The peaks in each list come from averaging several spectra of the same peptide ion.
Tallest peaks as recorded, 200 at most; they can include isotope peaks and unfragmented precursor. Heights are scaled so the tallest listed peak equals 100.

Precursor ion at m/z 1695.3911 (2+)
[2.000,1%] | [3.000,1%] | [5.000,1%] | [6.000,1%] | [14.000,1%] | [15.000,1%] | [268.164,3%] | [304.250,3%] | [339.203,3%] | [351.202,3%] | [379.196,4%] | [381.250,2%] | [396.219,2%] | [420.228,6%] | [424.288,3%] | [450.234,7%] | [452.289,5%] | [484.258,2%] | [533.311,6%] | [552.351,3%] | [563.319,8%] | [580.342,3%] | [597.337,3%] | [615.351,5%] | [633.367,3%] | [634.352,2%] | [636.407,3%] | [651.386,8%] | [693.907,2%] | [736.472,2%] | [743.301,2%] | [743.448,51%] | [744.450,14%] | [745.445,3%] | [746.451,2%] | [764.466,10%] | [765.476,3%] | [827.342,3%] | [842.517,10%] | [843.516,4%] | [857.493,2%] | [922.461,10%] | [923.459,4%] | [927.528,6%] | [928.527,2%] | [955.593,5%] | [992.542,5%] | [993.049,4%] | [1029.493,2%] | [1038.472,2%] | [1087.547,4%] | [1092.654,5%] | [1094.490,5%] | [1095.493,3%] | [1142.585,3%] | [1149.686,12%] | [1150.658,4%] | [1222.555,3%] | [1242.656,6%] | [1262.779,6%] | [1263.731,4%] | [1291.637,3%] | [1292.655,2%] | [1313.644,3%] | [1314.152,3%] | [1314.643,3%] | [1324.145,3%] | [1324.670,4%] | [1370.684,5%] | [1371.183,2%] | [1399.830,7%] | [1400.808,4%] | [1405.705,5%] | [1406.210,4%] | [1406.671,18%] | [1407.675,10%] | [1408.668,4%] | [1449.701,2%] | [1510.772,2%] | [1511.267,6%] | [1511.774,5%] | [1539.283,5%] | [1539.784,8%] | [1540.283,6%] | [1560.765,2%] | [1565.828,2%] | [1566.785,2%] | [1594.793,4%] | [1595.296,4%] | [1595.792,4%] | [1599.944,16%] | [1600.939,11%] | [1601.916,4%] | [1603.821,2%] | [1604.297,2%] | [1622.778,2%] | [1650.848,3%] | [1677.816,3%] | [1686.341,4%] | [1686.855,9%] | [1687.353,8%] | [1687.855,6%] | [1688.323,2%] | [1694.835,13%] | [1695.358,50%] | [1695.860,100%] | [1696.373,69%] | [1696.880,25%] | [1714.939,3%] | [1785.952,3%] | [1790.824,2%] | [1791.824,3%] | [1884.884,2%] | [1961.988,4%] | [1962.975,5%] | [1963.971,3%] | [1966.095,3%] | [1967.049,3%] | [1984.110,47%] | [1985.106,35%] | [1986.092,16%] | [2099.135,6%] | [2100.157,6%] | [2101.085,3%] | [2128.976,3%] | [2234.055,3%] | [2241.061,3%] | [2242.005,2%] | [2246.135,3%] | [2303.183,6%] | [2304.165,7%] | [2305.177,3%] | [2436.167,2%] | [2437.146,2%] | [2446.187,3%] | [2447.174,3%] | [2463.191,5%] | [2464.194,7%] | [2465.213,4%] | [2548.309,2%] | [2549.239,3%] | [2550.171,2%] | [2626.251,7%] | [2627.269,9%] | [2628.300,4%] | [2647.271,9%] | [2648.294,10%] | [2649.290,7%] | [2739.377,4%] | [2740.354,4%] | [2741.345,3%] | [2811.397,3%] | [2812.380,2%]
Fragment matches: {"420.228": "y(3)", "533.311": "y(4)", "743.448": "y(6)", "842.517": "y(7)", "955.593": "y(8)", "1092.654": "y(9)", "1149.686": "y(10)", "1262.779": "y(11)", "1399.830": "y(12)", "1599.944": "y(14)", "1714.939": "y(15)", "1785.952": "y(16)", "1984.110": "y(18)", "992.542": "y(18)^2", "2099.135": "y(19)", "2246.135": "y(20)", "2303.183": "y(21)", "2463.191": "y(22)", "2626.251": "y(23)", "1313.644": "y(23)^2", "2739.377": "y(24)", "1405.705": "y(25)^2", "1510.772": "y(27)^2", "1539.283": "y(28)^2", "580.342": "b(6)", "651.386": "b(7)", "764.466": "b(8)", "927.528": "b(9)", "1087.547": "b(10)", "1291.637": "b(12)", "1406.671": "b(13)", "1790.824": "b(17)", "2241.061": "b(21)", "2548.309": "b(24)", "2647.271": "b(25)", "1324.145": "b(25)^2", "1565.828": "b(29)^2", "1966.095": "y(18)-H2O", "1967.049": "y(18)-NH3", "2446.187": "y(22)-NH3", "1594.793": "y(29)-NH3^2", "450.234": "b(5)-NH3", "563.319": "b(6)-NH3", "633.367": "b(7)-H2O", "634.352": "b(7)-NH3", "552.351": "a(6)", "736.472": "a(8)", "1686.341": "parent-H2O^2", "1695.358": "parent^2", "268.164": "int GPI", "339.203": "int GPIA", "396.219": "int QGPI", "484.258": "int PLLC(cam)", "597.337": "int PLLC(cam)L", "744.450": "y(6) 13C", "745.445": "y(6) 13C2", "746.451": "y(6) 13C3", "765.476": "b(8) 13C", "843.516": "y(7) 13C", "928.527": "b(9) 13C", "993.049": "y(18)^2 13C", "1292.655": "b(12) 13C", "1314.152": "y(23)^2 13C", "1314.643": "y(23)^2 13C2", "1406.210": "y(25)^2 13C", "1407.675": "b(13) 13C", "1408.668": "b(13) 13C2", "1511.267": "y(27)^2 13C", "1511.774": "y(27)^2 13C2", "1539.784": "y(28)^2 13C", "1540.283": "y(28)^2 13C2", "1595.296": "y(29)-NH3^2 13C", "1595.792": "y(29)-NH3^2 13C2", "1600.939": "y(14) 13C", "1601.916": "y(14) 13C2", "1686.855": "parent-H2O^2 13C", "1687.353": "parent-H2O^2 13C2", "1687.855": "parent-H2O^2 13C3", "1695.860": "parent^2 13C", "1696.373": "parent^2 13C2", "1696.880": "parent^2 13C3", "1791.824": "b(17) 13C", "1985.106": "y(18) 13C", "1986.092": "y(18) 13C2", "2100.157": "y(19) 13C", "2304.165": "y(21) 13C", "2305.177": "y(21) 13C2", "2447.174": "y(22)-NH3 13C", "2464.194": "y(22) 13C", "2465.213": "y(22) 13C2", "2627.269": "y(23) 13C", "2628.300": "y(23) 13C2", "2648.294": "b(25) 13C", "2649.290": "b(25) 13C2", "2740.354": "y(24) 13C", "2741.345": "y(24) 13C2"}
Likeliest peptide: LAQGPIALYC(cam)GFDPTADSLHLGHLVPLLC(cam)LK
Estimated confidence: 99%
Chemical formula: C155H245N39O42S2
Theoretical neutral mass: 3388.7676 Da
Backbone bonds with an ion: 23 of 30
Stretches of unproven order: L1-Q3, P5-I6, P14-T15, S18-L19, P26-L27, L30-K31

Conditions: The sample material stems from Escherichia coli. Fragmentation used: HCD.